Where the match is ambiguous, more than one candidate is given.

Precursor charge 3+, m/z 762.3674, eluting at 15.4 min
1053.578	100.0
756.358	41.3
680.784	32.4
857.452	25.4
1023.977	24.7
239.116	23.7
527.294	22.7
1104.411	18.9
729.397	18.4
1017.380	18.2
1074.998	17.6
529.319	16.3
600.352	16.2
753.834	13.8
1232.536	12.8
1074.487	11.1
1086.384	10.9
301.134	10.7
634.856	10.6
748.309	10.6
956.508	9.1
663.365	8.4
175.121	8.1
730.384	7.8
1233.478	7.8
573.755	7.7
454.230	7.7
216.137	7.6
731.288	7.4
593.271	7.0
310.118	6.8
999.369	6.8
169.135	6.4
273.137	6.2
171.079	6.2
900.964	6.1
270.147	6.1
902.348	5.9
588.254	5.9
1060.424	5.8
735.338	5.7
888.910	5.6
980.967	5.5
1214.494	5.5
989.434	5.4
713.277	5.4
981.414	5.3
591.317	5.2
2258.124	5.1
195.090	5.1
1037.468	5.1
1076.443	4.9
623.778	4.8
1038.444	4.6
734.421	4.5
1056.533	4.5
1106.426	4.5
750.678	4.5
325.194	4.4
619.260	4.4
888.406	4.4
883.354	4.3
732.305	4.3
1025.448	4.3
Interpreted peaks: {"175.12": "y1+", "529.32": "y5+", "600.35": "y6+", "729.40": "y7+", "857.45": "y8+", "1053.58": "y10+", "527.29": "y10++", "634.86": "y12++", "1023.98": "y20++", "239.12": "b2+", "731.29": "b7+", "902.35": "b9+", "1017.38": "b10+", "1104.41": "b11+", "713.28": "b7-H2O+", "999.37": "b10-H2O+", "1086.38": "b11-H2O+", "1214.49": "b12-H2O+", "756.36": "parent-H2O+++", "216.14": "internal SK", "454.23": "internal PVQE"}
Top candidate: HTSC[Carbamidomethyl]SSAGNDSKPVQEAPSVAR
Probability correct: 99%
Other candidates: none in contention
PTMs: carbamidomethylation on C4 | Elemental formula: C91H149N31O36S | Calculated mass: 2284.0502 Da | Precursor mass error: +13.2 ppm | Share of listed intensity explained: 56% | Bonds covered: 11 of 21 | Neutral mass: 2284.080 Da

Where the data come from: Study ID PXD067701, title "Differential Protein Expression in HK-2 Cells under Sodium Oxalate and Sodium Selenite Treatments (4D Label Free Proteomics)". The sample was taken from Homo sapiens. enzyme=trypsin. Peptides were fragmented with HCD and the spectra were recorded on Q Exactive.